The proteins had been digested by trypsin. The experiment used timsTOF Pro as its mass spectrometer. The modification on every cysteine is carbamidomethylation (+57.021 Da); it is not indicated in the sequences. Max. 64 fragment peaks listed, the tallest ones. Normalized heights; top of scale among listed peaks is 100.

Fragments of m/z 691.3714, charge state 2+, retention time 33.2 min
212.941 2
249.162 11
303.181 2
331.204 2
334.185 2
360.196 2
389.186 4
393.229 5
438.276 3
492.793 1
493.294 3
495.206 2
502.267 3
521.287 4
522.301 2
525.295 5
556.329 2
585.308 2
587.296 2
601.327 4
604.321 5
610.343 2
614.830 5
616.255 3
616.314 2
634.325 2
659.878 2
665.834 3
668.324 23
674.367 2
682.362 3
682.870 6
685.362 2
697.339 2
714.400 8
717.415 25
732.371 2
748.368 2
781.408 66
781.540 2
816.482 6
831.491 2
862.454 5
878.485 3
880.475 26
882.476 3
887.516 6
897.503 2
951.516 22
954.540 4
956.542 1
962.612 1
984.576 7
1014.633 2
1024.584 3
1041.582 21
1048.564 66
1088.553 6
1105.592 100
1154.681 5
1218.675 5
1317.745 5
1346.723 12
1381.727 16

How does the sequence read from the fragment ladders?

From precursor m/z 691.3714 and charge 2+, the neutral mass comes to 1380.728 Da.

y ions in order from the C-terminus, measured from water plus a proton (19.018):
y(n) 393.229: +374.211 = unidentified residues
y(n) 521.287: +128.058 = Q
y(n) 668.324: +147.037 = M(+15.99)
y(n) 781.408: +113.084 = L/I
y(n) 880.475: +99.067 = V
y(n) 951.516: +71.041 = A
y(n) 1048.564: +97.048 = P
y(n) 1105.592: +57.028 = G
y(n) 1218.675: +113.083 = L/I
Last y ion to MH+: 163.06 = Y

Partial sequence: YLGPAVLM[Oxidation]Q{374.211}. Any L could be I.

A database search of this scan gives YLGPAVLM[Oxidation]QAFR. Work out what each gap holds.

374.211: AFR, 374.207 by calculation
Peptide mass: 1380.722 Da (calculated).

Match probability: 99%
Annotated peaks:
mz,ion
249.162,a2
360.196,internal VLM[Oxidation]
389.186,internal LM[Oxidation]Q
393.229,y3
502.267,b5
521.287,y4
604.321,y5-CH4SO
668.324,y5
682.362,p-H2O^2+
781.408,y6
816.482,y7-CH4SO
880.475,y7
887.516,y8-CH4SO
951.516,y8
984.576,y9-CH4SO
1048.564,y9
1088.553,y10-NH3
1105.592,y10
1154.681,y11-CH4SO
1218.675,y11